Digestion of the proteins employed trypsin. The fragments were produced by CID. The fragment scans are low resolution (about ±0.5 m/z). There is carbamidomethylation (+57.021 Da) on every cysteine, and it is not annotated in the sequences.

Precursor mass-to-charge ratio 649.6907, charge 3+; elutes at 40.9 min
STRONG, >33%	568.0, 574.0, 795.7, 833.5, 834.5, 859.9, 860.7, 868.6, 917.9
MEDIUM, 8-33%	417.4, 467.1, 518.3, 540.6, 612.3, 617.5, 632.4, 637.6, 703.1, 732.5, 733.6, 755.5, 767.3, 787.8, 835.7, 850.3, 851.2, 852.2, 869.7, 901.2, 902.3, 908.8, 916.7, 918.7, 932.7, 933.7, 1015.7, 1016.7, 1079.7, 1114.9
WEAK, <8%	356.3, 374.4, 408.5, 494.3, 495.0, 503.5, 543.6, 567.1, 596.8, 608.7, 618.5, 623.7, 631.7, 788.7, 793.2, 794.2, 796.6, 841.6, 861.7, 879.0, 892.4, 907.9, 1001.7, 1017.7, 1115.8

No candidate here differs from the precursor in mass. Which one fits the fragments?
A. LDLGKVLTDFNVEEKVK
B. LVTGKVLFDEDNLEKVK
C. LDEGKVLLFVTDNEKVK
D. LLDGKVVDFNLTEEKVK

C. b and y ion matches: 9 for A, 9 for B, 25 for C and 11 for D.

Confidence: 0.90
What each peak is:
| m/z | ion |
|---|---|
| 356.3 | y3-H2O |
| 374.4 | y3 |
| 417.4 | y7 2+ |
| 467.1 | y8 2+ |
| 503.5 | y4 |
| 540.6 | y9 2+ |
| 574.0 | y15 3+ |
| 596.8 | y10 2+ |
| 612.3 | y16 3+ |
| 617.5 | y5 |
| 618.5 | y5 isotope |
| 703.1 | y12 2+ |
| 732.5 | y6 |
| 733.6 | y6 isotope |
| 755.5 | b7 |
| 767.3 | y13 2+ |
| 787.8 | b14 2+ |
| 795.7 | y14 2+ |
| 833.5 | y7 |
| 834.5 | y7 isotope |
| 859.9 | y15 2+ |
| 868.6 | b8 |
| 869.7 | b8 isotope |
| 901.2 | b16 2+ |
| 908.8 | y16-H2O 2+ |
| 917.9 | y16 2+ |
| 932.7 | y8 |
| 933.7 | y8 isotope |
| 1015.7 | b9 |
| 1016.7 | b9 isotope |
| 1079.7 | y9 |
| 1114.9 | b10 |
| 1115.8 | b10 isotope |